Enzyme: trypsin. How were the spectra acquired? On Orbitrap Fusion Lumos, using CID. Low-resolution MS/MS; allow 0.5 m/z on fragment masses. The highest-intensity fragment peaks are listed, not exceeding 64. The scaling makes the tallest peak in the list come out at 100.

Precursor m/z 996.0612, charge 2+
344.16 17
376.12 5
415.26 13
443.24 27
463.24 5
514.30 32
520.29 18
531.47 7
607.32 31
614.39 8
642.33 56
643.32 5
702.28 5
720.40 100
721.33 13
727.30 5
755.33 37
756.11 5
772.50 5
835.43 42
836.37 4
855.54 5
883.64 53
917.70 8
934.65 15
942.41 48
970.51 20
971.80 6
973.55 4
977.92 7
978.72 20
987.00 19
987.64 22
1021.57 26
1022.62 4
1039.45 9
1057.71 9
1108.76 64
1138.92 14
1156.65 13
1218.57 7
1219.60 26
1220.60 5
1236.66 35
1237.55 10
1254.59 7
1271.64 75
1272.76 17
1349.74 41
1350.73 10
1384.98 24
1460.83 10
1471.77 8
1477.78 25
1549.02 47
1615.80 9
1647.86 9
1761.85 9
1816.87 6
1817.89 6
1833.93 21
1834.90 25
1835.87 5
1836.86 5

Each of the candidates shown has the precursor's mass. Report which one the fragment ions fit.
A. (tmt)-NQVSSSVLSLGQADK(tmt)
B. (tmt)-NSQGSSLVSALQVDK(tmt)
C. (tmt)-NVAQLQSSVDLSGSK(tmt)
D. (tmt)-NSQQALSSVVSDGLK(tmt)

C, peptide (tmt)-NVAQLQSSVDLSGSK(tmt).

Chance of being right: 99%
Peak labels: 720.40: y5, 1271.64: b10, 1108.76: y9, 642.33: b4, 883.64: b6, 1549.02: y13, 835.43: y6, 1349.74: y11, 755.33: b5, 1236.66: y10, 514.30: b3, 607.32: y4, 443.24: b2, 1021.57: y8, 1219.60: y10-17, 1477.78: y12, 970.51: b7, 987.00: precursor-18(2+), 520.29: y3, 1272.76: b10 M+1, 344.16: b1, 934.65: y7, 415.26: a2, 1156.65: b9, 721.33: y5 M+1, 1460.83: y12-17, 1350.73: y11 M+1, 1237.55: y10 M+1, 1647.86: y14, 1057.71: b8, 1615.80: b14, 1039.45: b8-18, 1471.77: b12, 614.39: a4, 1218.57: y10-18, 1254.59: b10-17, 376.12: y1, 1220.60: y10-17 M+1, 463.24: y2, 727.30: a5, 702.28: y5-18, 855.54: a6, 643.32: b4 M+1, 836.37: y6 M+1, 1022.62: y8 M+1